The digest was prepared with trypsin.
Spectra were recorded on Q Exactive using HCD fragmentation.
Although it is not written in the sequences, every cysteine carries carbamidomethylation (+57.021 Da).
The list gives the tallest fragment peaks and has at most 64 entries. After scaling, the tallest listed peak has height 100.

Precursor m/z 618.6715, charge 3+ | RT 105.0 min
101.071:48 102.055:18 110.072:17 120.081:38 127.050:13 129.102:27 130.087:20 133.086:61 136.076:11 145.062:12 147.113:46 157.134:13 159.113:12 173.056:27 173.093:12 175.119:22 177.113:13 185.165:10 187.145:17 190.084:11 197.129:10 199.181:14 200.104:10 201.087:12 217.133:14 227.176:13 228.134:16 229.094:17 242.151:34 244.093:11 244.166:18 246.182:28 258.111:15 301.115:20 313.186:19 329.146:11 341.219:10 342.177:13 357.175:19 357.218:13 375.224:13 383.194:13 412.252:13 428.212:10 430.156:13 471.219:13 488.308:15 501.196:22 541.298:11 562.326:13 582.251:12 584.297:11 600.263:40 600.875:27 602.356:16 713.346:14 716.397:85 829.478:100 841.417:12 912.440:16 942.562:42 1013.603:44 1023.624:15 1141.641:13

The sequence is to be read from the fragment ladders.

The 3+ precursor at m/z 618.6715 corresponds to a neutral mass of 1852.993 Da.

We read the y series from the C-terminus, starting from water plus a proton (19.018):
y1 147.113: +128.095 = K
y2 246.182: +99.069 = V
y3 375.224: +129.042 = E
y4 488.308: +113.084 = L/I
y5 602.356: +114.048 = N
y6 716.397: +114.041 = N
y7 829.478: +113.081 = L/I
y8 942.562: +113.084 = L/I
y9 1013.603: +71.041 = A
From the last y ion up to MH+: 840.40 = a gap of unknown composition

b ions: N-terminus first, starting mass one proton (1.007):
b2 173.056: +172.049 = maybe D + G; order not shown
b3 301.115: +128.059 = Q
b4 430.156: +129.041 = E
b5 501.196: +71.040 = A
b6 600.263: +99.067 = V
b7 713.346: +113.083 = L/I
b9 912.440: +199.094 = maybe A + Q; order not shown

From b 713.346, y 1013.603 and the neutral mass: 128.06 = Q

Combined: [gap 172.049]QEAVLQALLNNLEVK. These steps give only the mass of each gap. Leu and Ile weigh the same, so both are written L.

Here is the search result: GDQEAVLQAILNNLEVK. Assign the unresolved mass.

GD weighs 172.048, for the gap of 172.049.
The whole peptide comes to 1852.989 Da, against 1852.993 measured.

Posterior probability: 0.99
Explained peaks: 147.11: y1+ | 246.18: y2+ | 375.22: y3+ | 488.31: y4+ | 602.36: y5+ | 716.40: y6+ | 829.48: y7+ | 942.56: y8+ | 1013.60: y9+ | 173.06: b2+ | 301.12: b3+ | 430.16: b4+ | 501.20: b5+ | 600.26: b6+ | 713.35: b7+ | 912.44: b9+ | 129.10: y1-H2O+ | 130.09: y1-NH3+ | 357.22: y3-H2O+ | 562.33: y10-H2O++ | 582.25: b6-H2O+ | 145.06: a2+ | 173.09: internal EA-CO | 199.18: internal IL-CO | 200.10: internal QA | 201.09: internal EA | 227.18: internal IL | 228.13: internal LN | 229.09: internal NN | 242.15: internal LQ | 244.09: internal DQ | 258.11: internal QE | 313.19: internal LQA | 329.15: internal QEA | 341.22: internal VLQ | 342.18: internal LNN | 357.18: internal NLE | 428.21: internal QEAV | 471.22: internal NNLE | 101.07: Q immonium | 102.06: E immonium